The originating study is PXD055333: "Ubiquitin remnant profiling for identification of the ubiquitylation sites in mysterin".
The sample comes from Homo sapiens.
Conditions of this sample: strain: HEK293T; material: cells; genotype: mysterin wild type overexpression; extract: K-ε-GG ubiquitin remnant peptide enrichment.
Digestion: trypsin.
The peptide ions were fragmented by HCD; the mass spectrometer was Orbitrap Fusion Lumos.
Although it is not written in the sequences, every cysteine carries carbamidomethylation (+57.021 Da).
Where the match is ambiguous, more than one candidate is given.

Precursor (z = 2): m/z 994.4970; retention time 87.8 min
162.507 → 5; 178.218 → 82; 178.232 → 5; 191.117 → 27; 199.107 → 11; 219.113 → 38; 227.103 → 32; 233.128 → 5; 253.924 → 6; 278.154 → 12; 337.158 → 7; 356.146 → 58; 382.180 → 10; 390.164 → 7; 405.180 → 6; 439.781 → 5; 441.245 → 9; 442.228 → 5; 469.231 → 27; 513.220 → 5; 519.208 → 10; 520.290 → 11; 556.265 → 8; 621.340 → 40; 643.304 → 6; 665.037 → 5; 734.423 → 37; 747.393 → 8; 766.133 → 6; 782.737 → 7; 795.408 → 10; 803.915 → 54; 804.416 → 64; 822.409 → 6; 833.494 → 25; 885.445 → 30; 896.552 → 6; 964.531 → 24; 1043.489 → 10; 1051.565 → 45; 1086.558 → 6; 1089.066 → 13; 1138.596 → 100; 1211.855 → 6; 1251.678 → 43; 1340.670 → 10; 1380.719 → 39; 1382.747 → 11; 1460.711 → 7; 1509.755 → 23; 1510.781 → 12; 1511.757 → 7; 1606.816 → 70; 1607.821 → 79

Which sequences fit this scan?
1) AFYPEEISSMVLTK[GG]MK: 98%

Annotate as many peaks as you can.
278.15,y2
520.29,y3
621.34,y4
734.42,y5
833.49,y6
964.53,y7
1051.57,y8
1138.60,y9
1251.68,y10
1380.72,y11
1509.76,y12
1606.82,y13
803.92,y13++
885.45,y14++
219.11,b2
382.18,b3
795.41,y13-NH3++
191.12,a2
199.11,internal-PE-CO
227.10,internal-PE
356.15,internal-PEE
390.16,internal-YPE
405.18,internal-SSMV
469.23,internal-PEEI
519.21,internal-YPEE
556.27,internal-PEEIS
804.42,y13++ 13C
1607.82,y13 13C

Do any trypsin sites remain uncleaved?
The peptide contains none.

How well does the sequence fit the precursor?
We calculate m/z 994.4970, so the error is 0.0 ppm.

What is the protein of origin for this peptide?
Heat shock 70 kDa protein 1A (HSPA1A, P0DMV8), residues 113 to 128.